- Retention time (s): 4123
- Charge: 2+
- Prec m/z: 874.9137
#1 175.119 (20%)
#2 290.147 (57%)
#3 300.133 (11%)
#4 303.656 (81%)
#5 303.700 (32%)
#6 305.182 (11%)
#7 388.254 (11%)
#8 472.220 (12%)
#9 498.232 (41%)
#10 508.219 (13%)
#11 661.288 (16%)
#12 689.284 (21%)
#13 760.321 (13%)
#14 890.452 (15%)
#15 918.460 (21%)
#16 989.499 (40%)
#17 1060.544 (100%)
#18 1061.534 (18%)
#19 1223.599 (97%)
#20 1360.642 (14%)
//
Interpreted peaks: y1 +R (175.12); y2 +D (290.15); y7 (918.46); y8 +A (989.50); y9 +A (1060.54); y10 +Y (1223.60); y11 +H (1360.64); b6 (689.28); b7 +A (760.32); b5-H2O (508.22); a6 (661.29)
Hits:
1. VSDSHYAATWLLDDR | 99%
Elemental formula: C77H113N21O26
Precursor error: -2.1 ppm
Intensity explained: 64%
Bond coverage: 7 of 14
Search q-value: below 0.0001
Organism: Streptococcus mutans
Precursor neutral mass: 1747.813 Da

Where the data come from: The sample analysed here came from Streptococcus mutans serotype C. Sample details: material: cytoplasmic membrane; medium: Terleckyj defined medium; genotype: wild type. Proteins were subjected to digestion with trypsin. Measured on Q Exactive HF.